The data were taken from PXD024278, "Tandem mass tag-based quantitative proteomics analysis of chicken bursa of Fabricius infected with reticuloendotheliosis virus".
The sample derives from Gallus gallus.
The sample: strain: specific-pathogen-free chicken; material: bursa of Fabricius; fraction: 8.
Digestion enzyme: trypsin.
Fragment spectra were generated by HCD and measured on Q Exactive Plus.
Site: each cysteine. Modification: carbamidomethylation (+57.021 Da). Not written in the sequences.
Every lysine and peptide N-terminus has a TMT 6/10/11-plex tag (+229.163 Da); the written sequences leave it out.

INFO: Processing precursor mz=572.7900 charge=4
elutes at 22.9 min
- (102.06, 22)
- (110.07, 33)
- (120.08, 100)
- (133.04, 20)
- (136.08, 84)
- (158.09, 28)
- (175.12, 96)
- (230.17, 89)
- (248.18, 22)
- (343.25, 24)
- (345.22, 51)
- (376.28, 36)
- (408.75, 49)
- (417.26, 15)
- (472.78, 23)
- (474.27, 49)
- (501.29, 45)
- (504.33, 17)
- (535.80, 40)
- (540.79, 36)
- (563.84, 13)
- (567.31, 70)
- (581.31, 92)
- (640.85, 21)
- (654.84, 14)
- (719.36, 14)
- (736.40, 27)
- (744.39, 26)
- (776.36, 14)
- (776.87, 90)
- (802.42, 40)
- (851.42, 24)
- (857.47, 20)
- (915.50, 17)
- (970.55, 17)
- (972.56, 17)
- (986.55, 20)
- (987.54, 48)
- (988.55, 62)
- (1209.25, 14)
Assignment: NKDQGCFEDYVEGLR
Certainty: firm, 99%
Competing matches: n/a
Elemental formula: C93[13C]8H156N24[15N]2O32S
Bonds covered: 10 of 14
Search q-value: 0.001
Protein: Myosin light polypeptide 6 (MYL6, P02607)
Position in protein: 80-94
Taxon: Gallus gallus
Order taken from the database: N1-D3, Y10-V11, G13-L14
Interpreted peaks:
mz,ion
175.12,y1 +R
345.22,y3 +GL
474.27,y4 +E
736.40,y6 +YV
851.42,y7 +D
408.75,b3++ +NKD
472.78,b4++ +Q
501.29,b5++ +G
581.31,b6++ +C
654.84,b7++ +F
719.36,b8++ +E
776.87,b9++ +D
158.09,y1-NH3
102.06,Imm-E
120.08,Imm-F
133.04,Imm-C(cam)
136.08,Imm-Y
230.17,whole tag